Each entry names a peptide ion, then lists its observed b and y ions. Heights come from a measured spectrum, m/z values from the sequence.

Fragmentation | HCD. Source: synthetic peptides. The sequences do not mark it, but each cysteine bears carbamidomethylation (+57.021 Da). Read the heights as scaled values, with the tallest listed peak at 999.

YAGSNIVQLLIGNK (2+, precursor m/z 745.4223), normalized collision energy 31
[147.113 100] "y1"
[235.108 350] "b2"
[261.156 100] "y2"
[292.129 130] "b3"
[318.177 440] "y3"
[379.161 70] "b4"
[431.261 270] "y4"
[544.345 270] "y5"
[606.288 180] "b6"
[657.429 270] "y6"
[785.488 460] "y7"
[833.415 60] "b8"
[884.556 999] "y8"
[946.499 110] "b9"
[997.640 280] "y9"
[1111.683 280] "y10"
[1198.715 110] "y11"
[1255.737 430] "y12"

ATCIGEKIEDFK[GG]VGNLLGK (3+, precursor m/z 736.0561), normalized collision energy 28
[147.113 120] "y1"
[173.092 220] "b2"
[204.134 350] "y2"
[317.218 150] "y3"
[333.123 310] "b3"
[430.302 40] "y4"
[446.207 60] "b4"
[471.790 110] "y8 2+"
[545.324 180] "y9 2+"
[559.263 30] "b10 2+"
[601.367 729] "y6"
[602.838 30] "y10 2+"
[700.435 719] "y7"
[753.867 80] "b12 2+"
[760.366 70] "b7"
[787.949 110] "y13 2+"
[803.401 100] "b13 2+"
[852.470 120] "y14 2+"
[873.450 100] "b8"
[880.981 999] "y15 2+"
[937.523 420] "y16 2+"
[942.573 140] "y8"
[1002.492 140] "b9"
[1017.538 430] "y17 2+"
[1089.641 70] "y9"
[1117.519 180] "b10"
[1204.668 50] "y10"
[1264.588 100] "b11"
[1333.711 60] "y11"
[1446.795 40] "y12"

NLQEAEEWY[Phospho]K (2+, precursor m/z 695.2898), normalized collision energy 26
[147.113 440] "y1"
[228.134 749] "b2"
[356.193 529] "b3"
[390.142 170] "y2"
[576.222 430] "y3"
[581.726 460] "y8 2+"
[638.268 220] "y9 2+"
[705.264 140] "y4"
[834.307 390] "y5"
[905.344 989] "y6"
[1034.387 999] "y7"
[1162.445 519] "y8"

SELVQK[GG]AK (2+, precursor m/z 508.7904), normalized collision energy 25
[147.113 230] "y1"
[217.082 969] "b2"
[218.150 120] "y2"
[330.166 779] "b3"
[344.211 30] "y5 2+"
[400.753 310] "y6 2+"
[429.234 190] "b4"
[460.288 290] "y3"
[465.274 40] "y7 2+"
[557.293 60] "b5"
[588.346 999] "y4"
[687.415 969] "y5"
[800.499 889] "y6"

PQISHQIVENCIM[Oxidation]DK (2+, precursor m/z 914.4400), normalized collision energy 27
[147.113 110] "y1"
[226.119 999] "b2"
[262.140 130] "y2"
[339.203 430] "b3"
[409.175 400] "y3"
[426.235 140] "b4"
[522.259 120] "y4"
[563.294 360] "b5"
[653.814 140] "b11 2+"
[691.352 549] "b6"
[701.826 100] "y11 2+"
[796.333 330] "y6"
[801.884 509] "y13 2+"
[804.436 599] "b7"
[841.387 669] "b14 2+"
[865.914 150] "y14 2+"
[903.505 739] "b8"
[925.375 529] "y7"
[1024.444 559] "y8"
[1032.547 390] "b9"
[1137.528 460] "y9"
[1146.590 140] "b10"
[1265.586 410] "y10"
[1402.645 340] "y11"
[1419.705 320] "b12"
[1489.677 709] "y12"
[1602.761 260] "y13"

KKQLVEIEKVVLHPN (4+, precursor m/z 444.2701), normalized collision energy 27
[129.102 330] "b2 2+"
[133.061 60] "y1"
[230.114 999] "y2"
[249.674 40] "b4 2+"
[257.197 30] "b2"
[290.166 30] "y5 2+"
[299.208 110] "b5 2+"
[339.700 50] "y6 2+"
[363.729 40] "b6 2+"
[367.172 80] "y3"
[385.256 40] "b3"
[399.252 50] "b10 3+"
[403.748 70] "y7 2+"
[420.271 40] "b7 2+"
[426.247 30] "y11 3+"
[432.275 20] "b11 3+"
[468.269 70] "y8 2+"
[480.257 200] "y4"
[484.792 40] "b8 2+"
[498.340 70] "b4"
[515.656 100] "b13 3+"
[524.811 200] "y9 2+"
[548.840 100] "b9 2+"
[549.326 80] "y14 3+"
[579.325 320] "y5"
[589.332 629] "y10 2+"
[597.408 50] "b5"
[598.374 60] "b10 2+"
[638.867 120] "y11 2+"
[647.908 40] "b11 2+"
[678.393 120] "y6"
[695.409 20] "y12 2+"
[704.450 80] "b12 2+"
[726.451 40] "b6"
[806.488 40] "y7"
[839.535 20] "b7"
[935.531 30] "y8"
[968.578 50] "b8"

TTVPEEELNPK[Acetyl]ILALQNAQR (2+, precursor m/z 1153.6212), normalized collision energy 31
[175.119 30] "y1"
[203.103 30] "b2"
[303.178 30] "y2"
[374.215 30] "y3"
[488.258 70] "y4"
[616.316 100] "y5"
[647.385 50] "y11 2+"
[729.400 120] "y6"
[800.437 220] "y7"
[913.521 310] "y8"
[1003.039 40] "y17 2+"
[1026.605 140] "y9"
[1196.711 60] "y10"
[1293.764 999] "y11"
[1407.807 300] "y12"
[1520.891 100] "y13"
[1649.933 50] "y14"
[1778.976 20] "y15"

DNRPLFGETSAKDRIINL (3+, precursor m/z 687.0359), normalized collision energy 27
[132.102 666] "y1"
[246.145 666] "y2"
[386.178 333] "b3"
[565.830 999] "y10 2+"
[596.315 666] "b5"
[658.862 333] "y12 2+"
[743.441 999] "y6"
[800.405 333] "b7"
[837.465 666] "y15 2+"
[850.939 666] "b15 2+"
[871.536 666] "y7"
[907.481 999] "b16 2+"
[929.448 999] "b8"
[942.573 333] "y8"
[964.503 333] "b17 2+"
[1029.605 333] "y9"

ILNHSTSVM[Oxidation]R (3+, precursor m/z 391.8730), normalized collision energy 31
[175.119 532] "y1"
[227.175 97] "b2"
[322.154 161] "y2"
[417.200 660] "y7 2+"
[421.223 177] "y3"
[474.222 403] "y8 2+"
[508.255 322] "y4"
[530.764 177] "y9 2+"
[609.302 467] "y5"
[696.334 999] "y6"
[833.393 226] "y7"

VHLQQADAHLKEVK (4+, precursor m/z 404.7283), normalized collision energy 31
[147.113 470] "y1"
[237.135 999] "b2"
[239.642 140] "b4 2+"
[246.181 569] "y2"
[275.504 40] "y7 3+"
[303.672 40] "b5 2+"
[308.705 30] "y5 2+"
[313.847 30] "y8 3+"
[350.219 649] "b3"
[375.224 100] "y3"
[377.235 360] "y6 2+"
[412.753 440] "y7 2+"
[470.267 679] "y8 2+"
[478.277 370] "b4"
[503.319 200] "y4"
[505.785 420] "y9 2+"
[506.279 220] "y13 3+"
[606.336 110] "b5"
[616.403 300] "y5"
[753.462 80] "y6"
[824.499 10] "y7"
[939.526 10] "y8"

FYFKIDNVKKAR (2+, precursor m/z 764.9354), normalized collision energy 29
[175.119 120] "y1"
[246.156 90] "y2"
[311.139 569] "b2"
[374.251 130] "y3"
[415.746 20] "y7 2+"
[458.207 130] "b3"
[472.288 70] "y8 2+"
[502.346 120] "y4"
[536.335 460] "y9 2+"
[586.302 70] "b4"
[601.414 30] "y5"
[609.870 999] "y10 2+"
[691.401 330] "y11 2+"
[699.386 200] "b5"
[715.457 320] "y6"
[814.413 110] "b6"
[830.484 679] "y7"
[928.456 20] "b7"
[943.568 819] "y8"
[1027.525 40] "b8"
[1071.663 320] "y9"
[1155.620 20] "b9"
[1218.732 240] "y10"
[1283.715 20] "b10"
[1354.752 30] "b11"
[1381.795 10] "y11"

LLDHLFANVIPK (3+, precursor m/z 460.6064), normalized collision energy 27
[147.113 130] "y1"
[227.175 70] "b2"
[240.134 40] "b4 2+"
[244.166 999] "y2"
[357.250 180] "y3"
[479.261 130] "b4"
[519.808 70] "y9 2+"
[570.361 90] "y5"
[577.322 200] "y10 2+"
[592.345 70] "b5"
[633.864 240] "y11 2+"
[641.398 120] "y6"
[739.414 80] "b6"
[788.466 90] "y7"
[810.451 60] "b7"
[901.551 70] "y8"
[924.494 100] "b8"
[1023.562 80] "b9"